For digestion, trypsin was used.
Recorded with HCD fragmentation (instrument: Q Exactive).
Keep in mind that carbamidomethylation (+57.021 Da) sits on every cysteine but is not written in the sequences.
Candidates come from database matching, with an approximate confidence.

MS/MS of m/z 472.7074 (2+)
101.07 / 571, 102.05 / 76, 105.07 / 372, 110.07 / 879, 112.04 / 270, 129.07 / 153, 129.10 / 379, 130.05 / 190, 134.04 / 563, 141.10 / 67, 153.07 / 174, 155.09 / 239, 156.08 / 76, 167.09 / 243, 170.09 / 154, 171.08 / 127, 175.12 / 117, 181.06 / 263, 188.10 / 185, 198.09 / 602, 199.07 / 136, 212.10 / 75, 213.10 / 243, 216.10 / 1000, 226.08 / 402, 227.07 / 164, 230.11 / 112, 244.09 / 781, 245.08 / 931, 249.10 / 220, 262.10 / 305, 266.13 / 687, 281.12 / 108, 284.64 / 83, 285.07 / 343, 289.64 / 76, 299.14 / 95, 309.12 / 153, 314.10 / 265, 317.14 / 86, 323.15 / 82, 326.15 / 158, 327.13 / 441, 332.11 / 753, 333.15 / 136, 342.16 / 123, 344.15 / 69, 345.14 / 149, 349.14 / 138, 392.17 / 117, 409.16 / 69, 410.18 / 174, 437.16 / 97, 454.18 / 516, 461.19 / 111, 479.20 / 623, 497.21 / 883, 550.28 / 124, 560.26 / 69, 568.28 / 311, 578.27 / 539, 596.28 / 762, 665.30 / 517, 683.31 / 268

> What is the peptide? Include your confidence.
HQGSSVSQD - confident, 99%

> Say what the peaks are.
101.07 Q immonium | 110.07 H immonium | 134.04 y1 | 188.10 int. SQ-CO | 198.09 int. SQ-H2O | 216.10 int. SQ | 244.09 y2-H2O | 245.08 y2-NH3 | 249.10 b2-NH3 | 262.10 y2 | 266.13 b2 | 289.64 b6-H2O^2+ | 323.15 b3 | 332.11 y3-NH3 | 333.15 b7-H2O^2+ | 342.16 b7^2+ | 349.14 y3 | 392.17 b4-H2O | 410.18 b4 | 479.20 b5-H2O | 497.21 b5 | 568.28 a6 | 578.27 b6-H2O | 596.28 b6 | 665.30 b7-H2O | 683.31 b7

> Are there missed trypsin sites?
No missed cleavages.

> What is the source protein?
Filaggrin (FLG, P20930), residues 1265 to 1273.